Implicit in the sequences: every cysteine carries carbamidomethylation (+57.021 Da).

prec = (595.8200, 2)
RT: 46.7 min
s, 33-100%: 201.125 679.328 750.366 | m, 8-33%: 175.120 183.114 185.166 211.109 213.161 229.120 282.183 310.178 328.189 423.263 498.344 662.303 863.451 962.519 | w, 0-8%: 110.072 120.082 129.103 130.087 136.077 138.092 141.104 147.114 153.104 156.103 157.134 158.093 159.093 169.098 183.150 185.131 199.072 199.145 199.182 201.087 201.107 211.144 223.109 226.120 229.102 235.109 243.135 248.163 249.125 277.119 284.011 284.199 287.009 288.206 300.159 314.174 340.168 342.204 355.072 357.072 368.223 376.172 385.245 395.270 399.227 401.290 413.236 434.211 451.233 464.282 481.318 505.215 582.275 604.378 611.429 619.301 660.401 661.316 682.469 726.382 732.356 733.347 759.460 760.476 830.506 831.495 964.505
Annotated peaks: imm F (120.082), internal-AP-CO (141.104), internal-LA-CO (157.134), y(1)-NH3 (158.093), internal-AP (169.098), y(1) (175.120), internal-LA (185.131), internal-VL-CO (185.166), internal-VV (199.145), internal-PM-CO (201.107), a(2) (201.125), b(2)-H2O (211.109), internal-VL (213.161), internal-PM (229.102), b(2) (229.120), internal-FE-CO (249.125), internal-FE (277.119), internal-LAP (282.183), internal-VLA (284.199), b(3)-H2O (310.178), b(3) (328.189), y(5)++ (340.168), internal-PMF (376.172), b(4)-H2O (423.263), y(3)-NH3 (434.211), y(3) (451.233), internal-PMFE (505.215), y(4) (582.275), y(5)-H2O (661.316), y(5)-NH3 (662.303), y(5) (679.328), y(6)-H2O (732.356), y(6) (750.366), y(7) (863.451), y(8) (962.519)
Suggested sequence: EVVLAPMFER [almost certain, 99%]
Mods: none
Calculated monoisotopic mass: 1189.6165 Da
Explained intensity: 72%
Species: Homo sapiens
Observed mass: 1189.625 Da
Stretches of unproven order: E1-V2, F8-E9

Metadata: Sample: Homo sapiens. Fragmented by HCD.